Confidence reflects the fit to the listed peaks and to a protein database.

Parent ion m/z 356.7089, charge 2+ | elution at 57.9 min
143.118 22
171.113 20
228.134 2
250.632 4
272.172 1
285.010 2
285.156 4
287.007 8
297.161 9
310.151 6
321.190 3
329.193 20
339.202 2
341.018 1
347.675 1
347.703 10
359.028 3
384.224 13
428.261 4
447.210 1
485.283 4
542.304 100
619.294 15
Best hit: AVGGVGPR
Certainty: high, 99%
Elemental formula: C30H53N11O9; Monoisotopic mass: 711.4028 Da; Matched intensity: 80%; Cleavages seen: 6 of 7; Protein match: Small ribosomal subunit protein uS11 (rps11p, A0A060HQE8); Measured neutral mass: 711.403 Da; Order not shown by the fragments: P7-R8
Fragment annotation: 143.118 a2; 171.113 b2; 228.134 b3; 272.172 y2; 285.156 b4; 321.190 y7++; 329.193 y3; 347.703 p-H2O++; 384.224 b5; 428.261 y4; 485.283 y5; 542.304 y6

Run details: Conditions of this sample: organism: Acanthamoeba castellanii; extract: acid-extracted histones. The peptides result from digestion with trypsin. The spectra come from Orbitrap Fusion Lumos, and fragmentation was by CID.